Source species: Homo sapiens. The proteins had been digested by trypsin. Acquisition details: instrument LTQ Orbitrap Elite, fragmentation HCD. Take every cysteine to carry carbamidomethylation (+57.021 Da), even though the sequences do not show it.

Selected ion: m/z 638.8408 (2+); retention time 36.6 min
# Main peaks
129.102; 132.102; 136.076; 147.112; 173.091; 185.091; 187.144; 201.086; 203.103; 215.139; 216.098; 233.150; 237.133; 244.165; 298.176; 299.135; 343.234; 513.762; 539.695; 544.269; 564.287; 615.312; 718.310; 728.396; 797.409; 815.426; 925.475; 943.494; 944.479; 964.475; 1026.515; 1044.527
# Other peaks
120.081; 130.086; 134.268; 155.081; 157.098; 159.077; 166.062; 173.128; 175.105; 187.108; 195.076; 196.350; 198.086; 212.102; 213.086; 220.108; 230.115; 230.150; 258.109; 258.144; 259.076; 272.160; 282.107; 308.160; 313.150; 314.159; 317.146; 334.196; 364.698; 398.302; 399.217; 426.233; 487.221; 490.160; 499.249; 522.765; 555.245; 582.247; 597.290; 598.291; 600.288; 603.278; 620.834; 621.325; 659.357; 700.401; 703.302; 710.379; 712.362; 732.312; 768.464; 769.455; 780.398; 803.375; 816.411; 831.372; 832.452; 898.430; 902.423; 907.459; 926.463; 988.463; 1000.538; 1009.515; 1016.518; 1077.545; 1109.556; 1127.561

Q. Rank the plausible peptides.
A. KTGQEALSQTTI
Posterior probability: 99%

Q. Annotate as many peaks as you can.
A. y1+ (132.102), y2-H2O+ (215.139), b2+ (230.150), y2+ (233.150), internal-ALS (272.160), internal-SQT-H2O (299.135), b6++ (308.160), internal-SQT (317.146), y3+ (334.196), b7++ (364.698), b8-H2O++ (399.217), b10-H2O++ (513.762), b10++ (522.765), b5+ (544.269), b11-H2O++ (564.287), b6-H2O+ (597.290), b6-NH3+ (598.291), b6+ (615.312), a7+ (700.401), b7-H2O+ (710.379), b7+ (728.396), b8-H2O+ (797.409), b8+ (815.426), b9-H2O+ (925.475), b9-NH3+ (926.463), b9+ (943.494), b10-H2O+ (1026.515), b10+ (1044.527), b11-H2O+ (1127.561)

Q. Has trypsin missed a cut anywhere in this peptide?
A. Cleavage was missed after K1, for a total of 1.

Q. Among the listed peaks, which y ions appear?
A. y1, y2 and y3.

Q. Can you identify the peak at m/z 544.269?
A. The ion b5+ gives the peak at m/z 544.269; it corresponds to the first 5 residues (KTGQE), charge 1+.

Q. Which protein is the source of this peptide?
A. Isoform 4 of Fibronectin (FN1, P02751-4), residues 1990 to 2001; number of other genes with the same peptide: 1.